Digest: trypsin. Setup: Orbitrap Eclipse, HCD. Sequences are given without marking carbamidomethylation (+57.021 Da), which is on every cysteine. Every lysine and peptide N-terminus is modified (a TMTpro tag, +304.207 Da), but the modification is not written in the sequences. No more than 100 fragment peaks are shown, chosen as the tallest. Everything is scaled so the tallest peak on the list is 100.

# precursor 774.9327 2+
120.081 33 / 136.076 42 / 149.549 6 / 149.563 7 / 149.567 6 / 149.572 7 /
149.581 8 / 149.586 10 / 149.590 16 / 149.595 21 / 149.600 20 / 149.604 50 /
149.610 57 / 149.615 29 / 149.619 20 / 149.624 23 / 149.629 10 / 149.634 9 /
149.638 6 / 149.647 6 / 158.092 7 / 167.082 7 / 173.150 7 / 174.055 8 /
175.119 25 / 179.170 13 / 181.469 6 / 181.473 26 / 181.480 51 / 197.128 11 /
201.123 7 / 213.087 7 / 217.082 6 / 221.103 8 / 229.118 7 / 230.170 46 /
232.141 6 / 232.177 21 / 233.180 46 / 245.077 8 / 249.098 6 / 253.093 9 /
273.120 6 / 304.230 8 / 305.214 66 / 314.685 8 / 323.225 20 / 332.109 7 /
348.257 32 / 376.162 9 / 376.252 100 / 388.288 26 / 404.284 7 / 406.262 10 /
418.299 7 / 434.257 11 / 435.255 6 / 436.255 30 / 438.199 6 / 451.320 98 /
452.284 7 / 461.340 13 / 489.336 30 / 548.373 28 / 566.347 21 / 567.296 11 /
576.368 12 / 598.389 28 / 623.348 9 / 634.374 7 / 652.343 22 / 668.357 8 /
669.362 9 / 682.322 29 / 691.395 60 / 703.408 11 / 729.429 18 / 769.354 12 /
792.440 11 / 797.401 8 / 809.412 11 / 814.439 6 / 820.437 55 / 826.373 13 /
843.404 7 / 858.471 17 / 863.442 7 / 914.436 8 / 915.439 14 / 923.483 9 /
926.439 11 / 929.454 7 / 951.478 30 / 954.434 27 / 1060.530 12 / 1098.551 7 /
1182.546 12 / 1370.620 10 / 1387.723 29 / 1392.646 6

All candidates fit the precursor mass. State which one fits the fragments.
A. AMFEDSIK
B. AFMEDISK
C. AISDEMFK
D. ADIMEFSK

Candidate C.

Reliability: confident
Peak annotations: 120.081 (imm(F)), 305.214 (intact tag), 332.109 (int SDE), 348.257 (a1), 376.252 (b1), 451.320 (y1), 461.340 (a2), 489.336 (b2), 548.373 (a3), 576.368 (b3), 598.389 (y2), 691.395 (b4), 729.429 (y3), 792.440 (a5), 820.437 (b5), 858.471 (y4), 923.483 (a6), 951.478 (b6), 1060.530 (y6), 1098.551 (b7)